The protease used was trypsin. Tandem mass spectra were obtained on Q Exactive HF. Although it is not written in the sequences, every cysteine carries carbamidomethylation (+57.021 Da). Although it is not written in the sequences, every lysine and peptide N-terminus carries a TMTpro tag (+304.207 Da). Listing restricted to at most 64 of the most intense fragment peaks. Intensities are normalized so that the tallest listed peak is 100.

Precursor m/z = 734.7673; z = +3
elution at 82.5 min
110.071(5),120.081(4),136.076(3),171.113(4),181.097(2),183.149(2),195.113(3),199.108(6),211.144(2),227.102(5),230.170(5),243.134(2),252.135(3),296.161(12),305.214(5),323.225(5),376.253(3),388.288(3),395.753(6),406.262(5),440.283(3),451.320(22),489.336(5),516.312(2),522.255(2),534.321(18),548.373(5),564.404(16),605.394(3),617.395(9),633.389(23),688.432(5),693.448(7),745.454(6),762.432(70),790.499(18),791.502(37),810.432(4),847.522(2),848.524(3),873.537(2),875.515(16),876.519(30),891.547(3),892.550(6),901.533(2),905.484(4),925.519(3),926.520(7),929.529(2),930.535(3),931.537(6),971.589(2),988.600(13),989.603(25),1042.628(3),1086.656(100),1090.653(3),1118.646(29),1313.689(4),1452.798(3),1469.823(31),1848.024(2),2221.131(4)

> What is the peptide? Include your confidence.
{"TQVELLEPPTPELK": "almost certain"}

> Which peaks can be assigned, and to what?
296.161 -> int. PPT | 305.214 -> intact tag | 395.753 -> y4++ | 406.262 -> b1 | 451.320 -> y1 | 516.312 -> b2-H2O | 522.255 -> int. PPTPE | 534.321 -> b2 | 564.404 -> y2 | 605.394 -> a3 | 633.389 -> b3 | 693.448 -> y3 | 762.432 -> b4 | 790.499 -> y4 | 847.522 -> a5 | 873.537 -> y5-H2O | 875.515 -> b5 | 891.547 -> y5 | 988.600 -> b6

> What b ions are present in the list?
b1, b2, b3, b4, b5 and b6.

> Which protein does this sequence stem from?
Glycogen [starch] synthase, muscle (Gys1, A2RRU1), residues 75 to 88.

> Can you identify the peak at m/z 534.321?
m/z 534.321 is identified as b2, representing the first 2 residues (TQ), charge 1+.